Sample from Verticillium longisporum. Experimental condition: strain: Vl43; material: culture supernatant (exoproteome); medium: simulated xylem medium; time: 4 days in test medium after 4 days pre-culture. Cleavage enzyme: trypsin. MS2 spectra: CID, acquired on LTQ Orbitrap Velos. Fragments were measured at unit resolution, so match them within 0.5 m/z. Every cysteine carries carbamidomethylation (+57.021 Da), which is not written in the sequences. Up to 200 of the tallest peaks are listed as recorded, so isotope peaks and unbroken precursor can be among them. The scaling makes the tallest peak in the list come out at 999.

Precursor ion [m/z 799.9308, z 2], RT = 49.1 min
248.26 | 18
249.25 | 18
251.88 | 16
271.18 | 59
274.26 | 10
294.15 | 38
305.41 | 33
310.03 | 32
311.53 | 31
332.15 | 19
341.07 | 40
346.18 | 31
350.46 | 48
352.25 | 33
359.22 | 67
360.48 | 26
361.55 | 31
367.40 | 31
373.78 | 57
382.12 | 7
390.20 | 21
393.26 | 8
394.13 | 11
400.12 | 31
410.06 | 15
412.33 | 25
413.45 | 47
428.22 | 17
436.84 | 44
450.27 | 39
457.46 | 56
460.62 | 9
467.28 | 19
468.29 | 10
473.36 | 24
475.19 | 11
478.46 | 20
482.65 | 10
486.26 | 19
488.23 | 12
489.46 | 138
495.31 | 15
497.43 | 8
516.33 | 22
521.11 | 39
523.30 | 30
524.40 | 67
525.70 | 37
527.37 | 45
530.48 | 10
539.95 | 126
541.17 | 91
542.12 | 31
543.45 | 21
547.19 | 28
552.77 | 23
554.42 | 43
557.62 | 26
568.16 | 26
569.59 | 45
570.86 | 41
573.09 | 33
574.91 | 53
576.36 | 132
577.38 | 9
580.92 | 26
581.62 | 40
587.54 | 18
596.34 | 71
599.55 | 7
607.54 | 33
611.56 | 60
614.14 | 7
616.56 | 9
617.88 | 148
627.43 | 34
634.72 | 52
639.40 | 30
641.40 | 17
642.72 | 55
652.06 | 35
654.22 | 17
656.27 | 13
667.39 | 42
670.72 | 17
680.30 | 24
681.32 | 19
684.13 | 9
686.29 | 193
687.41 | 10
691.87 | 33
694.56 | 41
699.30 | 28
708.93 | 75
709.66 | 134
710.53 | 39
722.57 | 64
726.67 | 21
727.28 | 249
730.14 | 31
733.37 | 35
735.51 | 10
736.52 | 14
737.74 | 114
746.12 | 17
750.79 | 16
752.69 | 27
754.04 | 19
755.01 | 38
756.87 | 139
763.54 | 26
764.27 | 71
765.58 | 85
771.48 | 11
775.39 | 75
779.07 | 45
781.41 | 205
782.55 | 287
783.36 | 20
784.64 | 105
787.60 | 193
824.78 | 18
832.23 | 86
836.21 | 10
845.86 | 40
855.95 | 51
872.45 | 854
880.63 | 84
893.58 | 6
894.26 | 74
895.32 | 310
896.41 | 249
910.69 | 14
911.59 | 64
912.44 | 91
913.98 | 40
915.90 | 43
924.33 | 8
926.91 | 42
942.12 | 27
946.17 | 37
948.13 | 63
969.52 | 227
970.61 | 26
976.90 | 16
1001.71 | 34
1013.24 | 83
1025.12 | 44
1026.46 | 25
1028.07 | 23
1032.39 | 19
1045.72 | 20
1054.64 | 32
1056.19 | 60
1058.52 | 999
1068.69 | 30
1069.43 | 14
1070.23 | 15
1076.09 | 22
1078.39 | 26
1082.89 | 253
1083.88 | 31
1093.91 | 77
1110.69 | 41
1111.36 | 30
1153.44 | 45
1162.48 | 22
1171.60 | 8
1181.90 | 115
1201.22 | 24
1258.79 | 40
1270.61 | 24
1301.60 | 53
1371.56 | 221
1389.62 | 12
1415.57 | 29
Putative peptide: VQLSIWPGGLESNAK - strong
Precursor mass error: +0.4 ppm; Share of listed intensity explained: 27%; Bond coverage: 5 of 14; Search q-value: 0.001
Assignments: 341.07 [b3], 400.12 [a4], 523.30 [b5-H2O], 686.29 [y13++], 699.30 [a6], 727.28 [b6], 775.39 [y8], 872.45 [y9], 1058.52 [y10], 1153.44 [y11-H2O], 1162.48 [b11-H2O], 1371.56 [y13]